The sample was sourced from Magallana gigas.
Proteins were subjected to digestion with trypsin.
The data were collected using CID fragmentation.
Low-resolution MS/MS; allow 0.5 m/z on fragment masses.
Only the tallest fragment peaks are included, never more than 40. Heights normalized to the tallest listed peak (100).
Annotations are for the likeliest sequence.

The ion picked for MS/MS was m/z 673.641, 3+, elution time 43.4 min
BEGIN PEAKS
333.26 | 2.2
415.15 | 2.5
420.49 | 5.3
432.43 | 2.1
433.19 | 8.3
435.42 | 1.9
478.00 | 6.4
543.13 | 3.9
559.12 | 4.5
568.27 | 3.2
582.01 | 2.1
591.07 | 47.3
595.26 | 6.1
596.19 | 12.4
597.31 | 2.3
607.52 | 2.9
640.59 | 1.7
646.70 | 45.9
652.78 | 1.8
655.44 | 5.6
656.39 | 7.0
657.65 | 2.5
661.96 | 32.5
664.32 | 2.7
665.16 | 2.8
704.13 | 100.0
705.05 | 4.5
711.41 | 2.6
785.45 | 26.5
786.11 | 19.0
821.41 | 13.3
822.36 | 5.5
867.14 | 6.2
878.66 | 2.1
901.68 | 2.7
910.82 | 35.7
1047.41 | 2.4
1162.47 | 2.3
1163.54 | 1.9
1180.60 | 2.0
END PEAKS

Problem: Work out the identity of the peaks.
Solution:
m/z 433.19: b4-NH3
m/z 435.42: y3
m/z 591.07: y9²⁺ or b10²⁺
m/z 595.26: b5-H2O
m/z 596.19: b5-NH3
m/z 597.31: b5-NH3+i
m/z 607.52: y14³⁺
m/z 704.13: y11²⁺
m/z 711.41: y5
m/z 785.45: y12²⁺
m/z 821.41: y6-H2O or b7-H2O
m/z 867.14: y13²⁺
m/z 910.82: y14²⁺
m/z 1047.41: b9-H2O

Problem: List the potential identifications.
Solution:
- QASYYPEPEDKM(+15.99)EFIR, almost certain, 99%

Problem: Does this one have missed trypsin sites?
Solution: n = 1; after K11.